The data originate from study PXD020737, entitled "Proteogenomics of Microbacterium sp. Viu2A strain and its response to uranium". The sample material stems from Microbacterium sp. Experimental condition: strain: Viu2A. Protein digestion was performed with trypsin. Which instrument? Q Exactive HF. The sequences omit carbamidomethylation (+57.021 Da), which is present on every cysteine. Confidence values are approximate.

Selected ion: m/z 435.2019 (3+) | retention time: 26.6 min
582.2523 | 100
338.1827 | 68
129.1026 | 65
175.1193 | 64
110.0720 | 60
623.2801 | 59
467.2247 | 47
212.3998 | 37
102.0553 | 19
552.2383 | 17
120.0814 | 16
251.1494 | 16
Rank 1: IHEDGAVDEYR - 99%
PTMs: none
Elemental formula: C55H82N16O21
Theoretical neutral mass: 1302.5840 Da
Bonds covered: 7 of 10
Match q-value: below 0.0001
Neutral mass: 1302.584 Da
Matched peaks:
- 175.12: y1
- 338.18: y2
- 467.22: y3
- 582.25: y4
- 251.15: b2
- 552.24: b5
- 623.28: b6
- 102.06: Imm-E
- 110.07: Imm-H